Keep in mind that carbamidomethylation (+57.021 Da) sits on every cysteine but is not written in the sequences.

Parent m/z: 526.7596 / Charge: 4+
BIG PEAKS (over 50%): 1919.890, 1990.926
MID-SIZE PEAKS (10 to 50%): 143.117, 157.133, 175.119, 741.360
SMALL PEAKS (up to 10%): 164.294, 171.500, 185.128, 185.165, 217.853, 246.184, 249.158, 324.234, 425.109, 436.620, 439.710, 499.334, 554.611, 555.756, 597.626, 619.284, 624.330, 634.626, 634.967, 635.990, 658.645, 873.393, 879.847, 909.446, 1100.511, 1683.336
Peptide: LAEELRQEQEHSQHVDR [90%]
Modified residues: none | Precursor mass error: -0.0 ppm | Intensity explained: 68% | Bond coverage: 7 of 16 | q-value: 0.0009 | Protein: Myosin-4 (unc-54, P02566) | Taxon: Caenorhabditis elegans
Ions assigned:
157.133	a(2)
175.119	y(1)
185.128	b(2)
439.710	y(7)(2+)
554.611	y(13)(3+)
597.626	y(14)(3+)
741.360	y(6)
1919.890	y(15)
1990.926	y(16)

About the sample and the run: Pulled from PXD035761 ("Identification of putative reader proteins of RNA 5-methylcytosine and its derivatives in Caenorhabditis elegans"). Organism(s): Caenorhabditis elegans. Recorded for this sample: material: whole worm lysate, RNA bait pulldown; time: gravid adult; medium: NGM plates with E. coli HB101. Protease: trypsin. The peptides were measured on Q Exactive. Charge deconvolution was applied to those fragments whose charge was readable.